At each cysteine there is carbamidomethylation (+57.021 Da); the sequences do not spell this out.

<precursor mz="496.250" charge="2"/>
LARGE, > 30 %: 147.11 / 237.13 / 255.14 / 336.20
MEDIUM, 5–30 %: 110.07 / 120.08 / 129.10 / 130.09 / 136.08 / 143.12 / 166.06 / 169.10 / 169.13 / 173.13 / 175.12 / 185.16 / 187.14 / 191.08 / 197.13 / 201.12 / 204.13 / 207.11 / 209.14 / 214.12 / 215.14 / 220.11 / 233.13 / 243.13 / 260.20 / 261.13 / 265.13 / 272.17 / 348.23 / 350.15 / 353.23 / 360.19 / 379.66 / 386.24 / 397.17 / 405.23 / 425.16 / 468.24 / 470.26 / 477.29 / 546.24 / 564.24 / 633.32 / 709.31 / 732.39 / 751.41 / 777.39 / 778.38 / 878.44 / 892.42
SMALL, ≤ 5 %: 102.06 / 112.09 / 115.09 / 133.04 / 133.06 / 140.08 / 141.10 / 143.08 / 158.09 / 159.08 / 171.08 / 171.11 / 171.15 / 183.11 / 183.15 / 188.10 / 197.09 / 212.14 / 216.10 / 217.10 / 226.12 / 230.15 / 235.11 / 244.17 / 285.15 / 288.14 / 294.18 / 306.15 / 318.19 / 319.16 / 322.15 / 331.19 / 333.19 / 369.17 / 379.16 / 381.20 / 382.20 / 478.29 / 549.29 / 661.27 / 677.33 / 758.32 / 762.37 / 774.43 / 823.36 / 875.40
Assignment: VNTLNMDGK
P(correct): 0.90
Mods: none; Molecular formula: C40H70N12O15S; Theoretical neutral mass: 990.4804 Da; Explained intensity: 14%; Order not shown by the fragments: N5-M6
Matched peaks: y(1)-H2O+ 129.10, y(1)-NH3+ 130.09, y(1)+ 147.11, b(2)-NH3+ 197.09, y(2)+ 204.13, b(2)+ 214.12, y(3)+ 319.16, y(5)+ 564.24, y(6)+ 677.33, y(7)+ 778.38, y(8)+ 892.42

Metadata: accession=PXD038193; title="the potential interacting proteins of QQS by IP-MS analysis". This one is from Arabidopsis thaliana. Recorded for this sample: material: anthers; time: flower stage 12-15; genotype: QQS overexpression (35S:QQS-GFP); extract: anti-GFP immunoprecipitation. enzyme=trypsin. Data were collected with HCD fragmentation on LTQ.